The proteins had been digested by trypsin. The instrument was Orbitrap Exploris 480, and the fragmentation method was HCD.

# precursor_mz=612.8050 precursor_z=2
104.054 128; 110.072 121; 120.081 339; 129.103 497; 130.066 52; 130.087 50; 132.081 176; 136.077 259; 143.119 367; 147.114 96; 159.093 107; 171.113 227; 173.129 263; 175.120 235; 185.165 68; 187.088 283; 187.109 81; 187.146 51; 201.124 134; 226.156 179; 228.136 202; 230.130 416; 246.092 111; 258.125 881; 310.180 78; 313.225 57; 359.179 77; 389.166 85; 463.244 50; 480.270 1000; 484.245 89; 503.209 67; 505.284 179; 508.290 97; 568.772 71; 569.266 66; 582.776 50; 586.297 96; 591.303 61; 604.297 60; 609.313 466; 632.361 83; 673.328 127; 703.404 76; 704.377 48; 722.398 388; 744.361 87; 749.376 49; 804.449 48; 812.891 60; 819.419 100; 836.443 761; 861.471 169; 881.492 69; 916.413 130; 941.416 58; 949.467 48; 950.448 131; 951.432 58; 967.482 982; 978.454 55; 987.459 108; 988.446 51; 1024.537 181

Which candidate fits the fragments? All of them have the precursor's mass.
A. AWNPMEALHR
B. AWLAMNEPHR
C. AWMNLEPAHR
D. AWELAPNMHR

AWMNLEPAHR, candidate C.

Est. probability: 99%
Peak identities: 175.120 is y1, 480.270 is y4, 609.313 is y5, 722.398 is y6, 836.443 is y7, 967.482 is y8, 484.245 is y8^2, 258.125 is b2, 389.166 is b3, 503.209 is b4, 463.244 is y4-NH3, 591.303 is y5-H2O, 819.419 is y7-NH3, 949.467 is y8-H2O, 950.448 is y8-NH3, 568.772 is y9-NH3^2, 230.130 is a2, 228.136 is int. NL, 246.092 is int. MN, 359.179 is int. MNL, 104.054 is Imm-M, 110.072 is Imm-H, 159.093 is Imm-W